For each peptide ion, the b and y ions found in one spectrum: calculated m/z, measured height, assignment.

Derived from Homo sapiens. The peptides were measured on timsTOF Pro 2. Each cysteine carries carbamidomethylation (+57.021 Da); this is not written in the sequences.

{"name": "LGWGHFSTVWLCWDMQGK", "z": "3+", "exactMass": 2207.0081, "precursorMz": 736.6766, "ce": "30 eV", "productMz": [462.689, 463.233, 493.248, 578.260, 586.288, 612.270, 764.340, 924.370, 985.489, 1037.454, 1171.568], "RelativeIntensity": [0.81, 0.57, 0.19, 0.59, 1.00, 0.89, 0.64, 0.46, 0.30, 0.52, 0.38], "assignment": ["y7++", "y4+", "b9++", "y5+", "b10++", "y9++", "y6+", "y7+", "b9+", "y8+", "b10+"]}

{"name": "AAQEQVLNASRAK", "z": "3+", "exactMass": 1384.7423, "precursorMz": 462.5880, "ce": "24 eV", "productMz": [271.140, 323.685, 400.183, 429.761, 461.283, 493.791, 532.320, 558.312, 622.341, 646.363, 657.860, 759.447, 858.516, 986.574, 1012.506], "RelativeIntensity": [0.06, 0.65, 0.42, 0.81, 0.25, 0.13, 0.51, 0.81, 0.80, 0.68, 0.52, 0.43, 0.39, 0.36, 1.00], "assignment": ["b3+", "y6++", "b4+", "y8++", "y4+", "y9++", "y5+", "y10++", "y11++", "y6+", "y12++", "y7+", "y8+", "y9+", "b10+"]}

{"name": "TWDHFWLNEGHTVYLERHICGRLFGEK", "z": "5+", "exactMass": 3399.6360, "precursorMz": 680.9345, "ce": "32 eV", "productMz": [276.155, 288.134, 333.177, 403.161, 493.730, 540.220, 550.751, 608.816, 615.272, 686.867, 687.289, 712.313, 749.430, 751.388, 762.836, 807.930, 873.368, 938.996, 986.452, 1058.049, 1100.495, 1161.546], "RelativeIntensity": [0.75, 0.52, 0.56, 0.37, 0.69, 0.37, 0.57, 0.05, 0.70, 0.83, 0.48, 0.38, 0.53, 0.60, 0.67, 1.00, 0.34, 0.55, 0.33, 0.29, 0.32, 0.38], "assignment": ["y2+", "b2+", "y3+", "b3+", "b7++", "b4+", "b8++", "y10++", "b9++", "y11++", "b5+", "b11++", "y6+", "y12++", "b12++", "y13++", "b6+", "y15++", "b7+", "y17++", "b8+", "b18++"]}

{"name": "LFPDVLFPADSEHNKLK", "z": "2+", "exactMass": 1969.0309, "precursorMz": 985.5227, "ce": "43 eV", "productMz": [685.392, 832.460, 855.468, 1115.577, 1138.585, 1285.654, 1398.738], "RelativeIntensity": [0.52, 0.91, 1.00, 0.09, 0.75, 0.63, 0.88], "assignment": ["b6+", "b7+", "y7+", "b10+", "y10+", "y11+", "y12+"]}